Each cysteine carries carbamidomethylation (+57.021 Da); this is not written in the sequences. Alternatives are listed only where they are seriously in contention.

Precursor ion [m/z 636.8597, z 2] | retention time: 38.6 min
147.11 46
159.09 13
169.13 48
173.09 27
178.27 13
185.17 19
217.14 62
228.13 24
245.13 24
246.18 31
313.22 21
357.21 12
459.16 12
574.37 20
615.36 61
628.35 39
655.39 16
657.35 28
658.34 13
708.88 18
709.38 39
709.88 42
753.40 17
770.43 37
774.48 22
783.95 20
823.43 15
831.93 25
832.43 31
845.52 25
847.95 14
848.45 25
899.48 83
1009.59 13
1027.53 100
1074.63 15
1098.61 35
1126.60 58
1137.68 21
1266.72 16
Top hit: [Carbamyl]-ILRACIEQVK - 0.55; alternatively [Carbamyl]-LLRACIEQVK - 0.15
Leucine and isoleucine cannot be told apart here.
Precursor neutral mass: 1271.705 Da
Annotation under the best match: y_1 (147.11) | y_2 (246.18) | b_5 (657.35) | b_6 (770.43) | b_7 (899.48) | b_8 (1027.53) | b_9 (1126.60) | y_3-NH3 (357.21) | y_9-H2O (1098.61) | p-NH3++ (628.35) | int(QV) (228.13)

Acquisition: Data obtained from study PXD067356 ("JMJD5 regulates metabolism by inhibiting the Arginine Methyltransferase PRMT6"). Organisms in this study: Homo sapiens and Mus musculus. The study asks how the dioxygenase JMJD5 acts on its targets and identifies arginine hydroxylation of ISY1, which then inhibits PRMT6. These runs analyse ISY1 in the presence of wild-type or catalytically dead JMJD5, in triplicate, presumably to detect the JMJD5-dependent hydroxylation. The digesting enzyme was trypsin. Acquired on Orbitrap Fusion Lumos with HCD.